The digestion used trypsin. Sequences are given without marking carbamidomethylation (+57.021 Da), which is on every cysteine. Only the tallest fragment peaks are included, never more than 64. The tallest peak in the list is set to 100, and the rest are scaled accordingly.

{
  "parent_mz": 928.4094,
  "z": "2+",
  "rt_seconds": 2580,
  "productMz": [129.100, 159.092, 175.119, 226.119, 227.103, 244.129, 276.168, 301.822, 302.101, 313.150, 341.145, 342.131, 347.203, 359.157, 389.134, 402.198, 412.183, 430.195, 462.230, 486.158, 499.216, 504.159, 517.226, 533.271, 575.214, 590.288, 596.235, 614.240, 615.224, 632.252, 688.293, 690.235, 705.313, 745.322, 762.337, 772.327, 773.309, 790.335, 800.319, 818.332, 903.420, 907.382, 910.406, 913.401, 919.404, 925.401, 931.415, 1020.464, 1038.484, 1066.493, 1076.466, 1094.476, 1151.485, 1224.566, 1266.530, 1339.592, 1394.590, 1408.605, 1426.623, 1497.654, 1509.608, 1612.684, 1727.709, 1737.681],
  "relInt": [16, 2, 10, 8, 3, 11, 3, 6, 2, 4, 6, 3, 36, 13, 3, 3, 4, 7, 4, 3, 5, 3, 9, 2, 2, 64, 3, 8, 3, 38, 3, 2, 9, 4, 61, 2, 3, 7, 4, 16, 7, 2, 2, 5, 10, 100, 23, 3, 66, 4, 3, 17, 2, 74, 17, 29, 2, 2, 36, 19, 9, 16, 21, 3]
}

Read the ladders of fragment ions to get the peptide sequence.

Converting the precursor at m/z 928.4094 (2+) to neutral mass gives 1854.804 Da.

y-ion ladder, read starting at the C-terminus, from H2O plus a proton (19.018):
y1 175.119: +156.101 = R
y2 276.168: +101.049 = T
y3 347.203: +71.035 = A
y4 462.230: +115.027 = D
y5 533.271: +71.041 = A
y6 590.288: +57.017 = G
y7 705.313: +115.025 = D
y8 762.337: +57.024 = G
y9 925.401: +163.064 = Y
y10 1038.484: +113.083 = L/I
y11 1224.566: +186.082 = W
y12 1339.592: +115.026 = D
y13 1426.623: +87.031 = S
y14 1497.654: +71.031 = A
y15 1612.684: +115.030 = D
y16 1727.709: +115.025 = D
Interval from the last y ion to the full peptide (MH+): 128.10 = K

Stepping through the b ions from the N-terminus, beginning from a proton (1.007):
b2 244.129: +243.122 = possibly D + K, or R + S (order not shown)
b3 359.157: +115.028 = D
b4 430.195: +71.038 = A
b5 517.226: +87.031 = S
b6 632.252: +115.026 = D
b7 818.332: +186.080 = W
b8 931.415: +113.083 = L/I
b9 1094.476: +163.061 = Y
b11 1266.530: +172.054 = possibly D + G (order not shown)
b ion 1394.590: +128.060 = possibly Q, or A + G (order not shown)
b ion 1509.608: +115.018 = D
MH+ minus water minus the last b ion: 328.19 = unidentified residues

Calculated mass 1854.802 Da; matched peptide KDDASDWLYGDGADATR. Telling L from I takes more than these masses.

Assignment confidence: near certain, 99%
Identified fragments:
159.09 Imm-W
175.12 y_1
226.12 b_2-H2O
227.10 b_2-NH3
244.13 b_2
276.17 y_2
341.15 b_3-H2O
342.13 b_3-NH3
347.20 y_3
359.16 b_3
402.20 a_4
412.18 b_4-H2O
430.20 b_4
462.23 y_4
499.22 b_5-H2O
517.23 b_5
533.27 y_5
590.29 y_6
614.24 b_6-H2O
615.22 b_6-NH3
632.25 b_6
688.29 y_7-NH3
705.31 y_7
762.34 y_8
790.34 a_7
800.32 b_7-H2O
818.33 b_7
903.42 a_8
907.38 y_9-H2O
913.40 b_8-H2O
919.40 p-H2O²⁺
925.40 y_9
931.42 b_8
1020.46 y_10-H2O
1038.48 y_10
1076.47 b_9-H2O
1094.48 b_9
1224.57 y_11
1266.53 b_11
1339.59 y_12
1394.59 b_13
1408.61 y_13-H2O
1426.62 y_13
1497.65 y_14
1509.61 b_14
1612.68 y_15
1727.71 y_16